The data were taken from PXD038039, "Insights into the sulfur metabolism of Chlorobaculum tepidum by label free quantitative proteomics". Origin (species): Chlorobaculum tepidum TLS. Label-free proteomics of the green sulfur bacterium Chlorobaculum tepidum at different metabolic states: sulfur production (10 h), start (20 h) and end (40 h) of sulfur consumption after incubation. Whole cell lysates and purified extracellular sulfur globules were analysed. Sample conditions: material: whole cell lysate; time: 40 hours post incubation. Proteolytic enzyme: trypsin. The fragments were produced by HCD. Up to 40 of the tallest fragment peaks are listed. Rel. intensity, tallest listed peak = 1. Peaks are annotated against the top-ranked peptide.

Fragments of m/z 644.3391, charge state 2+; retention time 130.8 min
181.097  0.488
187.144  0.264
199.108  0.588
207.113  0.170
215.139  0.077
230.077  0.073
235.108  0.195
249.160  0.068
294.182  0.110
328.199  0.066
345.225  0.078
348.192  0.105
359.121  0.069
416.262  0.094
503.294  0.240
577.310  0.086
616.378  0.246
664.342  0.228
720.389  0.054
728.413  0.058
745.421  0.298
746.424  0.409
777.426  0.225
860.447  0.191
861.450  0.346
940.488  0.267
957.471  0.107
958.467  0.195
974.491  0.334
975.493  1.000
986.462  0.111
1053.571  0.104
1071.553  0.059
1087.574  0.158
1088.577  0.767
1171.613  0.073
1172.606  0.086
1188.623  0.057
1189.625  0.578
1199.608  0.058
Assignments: 577.310 (y5), 664.342 (y6), 777.426 (y7), 940.488 (y8), 1053.571 (y9), 235.108 (b2), 348.192 (b3), 1199.608 (y10-NH3), 207.113 (a2)
Peptide matches:
#1 AYLYLSGTPFR (secure)
Mods: none | Molecular formula: C62H90N14O16 | Mass error: -1.8 ppm | Explained intensity: 16% | Cleavages seen: 5 of 10 | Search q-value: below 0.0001 | Order not shown by the fragments: A1-Y2, G7-R11